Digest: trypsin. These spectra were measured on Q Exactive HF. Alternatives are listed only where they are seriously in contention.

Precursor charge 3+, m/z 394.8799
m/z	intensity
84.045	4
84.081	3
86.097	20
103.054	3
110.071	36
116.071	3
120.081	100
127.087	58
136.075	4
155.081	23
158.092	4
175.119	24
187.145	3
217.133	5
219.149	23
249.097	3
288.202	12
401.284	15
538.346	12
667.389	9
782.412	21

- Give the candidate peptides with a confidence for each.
    GPFVDEHLLR | firm

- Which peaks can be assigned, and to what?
  imm. E-18 84.05 | imm. L/I 86.10 | imm. H 110.07 | imm. F 120.08 | a2 127.09 | b2 155.08 | y1-17 158.09 | y1 175.12 | y2 288.20 | y3 401.28 | y4 538.35 | y5 667.39 | y6 782.41

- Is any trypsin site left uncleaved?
  No site was missed.